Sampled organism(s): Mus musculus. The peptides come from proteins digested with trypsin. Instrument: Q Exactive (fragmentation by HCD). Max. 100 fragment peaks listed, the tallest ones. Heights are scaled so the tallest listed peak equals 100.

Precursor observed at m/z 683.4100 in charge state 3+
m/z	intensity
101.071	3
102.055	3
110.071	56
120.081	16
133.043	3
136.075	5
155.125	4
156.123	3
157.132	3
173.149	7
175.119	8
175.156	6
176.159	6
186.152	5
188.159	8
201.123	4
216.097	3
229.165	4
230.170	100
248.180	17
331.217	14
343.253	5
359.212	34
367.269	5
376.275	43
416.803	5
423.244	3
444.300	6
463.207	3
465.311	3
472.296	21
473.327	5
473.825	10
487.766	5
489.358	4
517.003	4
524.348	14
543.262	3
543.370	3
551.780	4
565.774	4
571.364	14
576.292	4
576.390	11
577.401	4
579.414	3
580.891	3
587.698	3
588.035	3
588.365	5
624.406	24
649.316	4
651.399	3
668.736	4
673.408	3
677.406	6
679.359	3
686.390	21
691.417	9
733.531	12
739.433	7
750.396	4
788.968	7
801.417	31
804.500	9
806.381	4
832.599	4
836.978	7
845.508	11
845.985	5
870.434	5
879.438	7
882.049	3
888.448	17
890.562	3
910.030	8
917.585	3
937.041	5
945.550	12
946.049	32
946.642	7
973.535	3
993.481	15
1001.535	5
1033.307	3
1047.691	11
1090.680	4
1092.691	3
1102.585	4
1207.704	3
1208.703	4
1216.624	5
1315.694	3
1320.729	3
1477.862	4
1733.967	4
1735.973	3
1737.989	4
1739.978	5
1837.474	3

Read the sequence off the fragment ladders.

The precursor has m/z 683.4100 and charge 3+, which gives a neutral mass of 2047.208 Da.

y series, read from the C-terminus, starting from water plus a proton (19.018):
y1 376.275: +357.257 = K(+229.16)
y2 733.531: +357.256 = K(+229.16)
y3 832.599: +99.068 = V
y4 946.642: +114.043 = N
y5 1047.691: +101.049 = T
y? 1477.862: +430.171 = an open gap
Gap between the last y ion and the whole peptide (MH+): 570.35 = an open gap

b ions in order from the N-terminus, measured from a proton (1.007):
b1 359.212: +358.205 = E with the terminal +229.16
b2 472.296: +113.084 = L/I
b3 571.364: +99.068 = V
b4 686.390: +115.026 = D
b5 801.417: +115.027 = D
b6 888.448: +87.031 = S
b7 1001.535: +113.087 = L/I
b8 1102.585: +101.050 = T
b9 1216.624: +114.039 = N
b10 1315.694: +99.070 = V
Spacing between the final b ion and MH+ minus water: 714.51 = a gap consistent with K(+229.16) + K(+229.16)

Answer: the peptide is [TMT6plex]-ELVDDSITNVK[TMT6plex]K[TMT6plex], with calculated mass 2047.213 Da. These steps cannot tell L from I.

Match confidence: high
What each peak is: 376.275 y1; 733.531 y2; 367.269 y2++; 832.599 y3; 416.803 y3++; 946.642 y4; 473.825 y4++; 1047.691 y5; 524.348 y5++; 580.891 y6++; 624.406 y7++; 1477.862 y9; 739.433 y9++; 788.968 y10++; 845.508 y11++; 359.212 b1; 472.296 b2; 571.364 b3; 686.390 b4; 801.417 b5; 888.448 b6; 1001.535 b7; 1102.585 b8; 1216.624 b9; 1315.694 b10; 836.978 b11++; 465.311 y4-NH3++; 673.408 y8-NH3++; 870.434 b6-H2O; 331.217 a1; 444.300 a2; 543.370 a3; 973.535 a7; 677.406 p-H2O+++; 201.123 int. SI; 216.097 int. TN; 102.055 imm E; 230.170 cleaved tag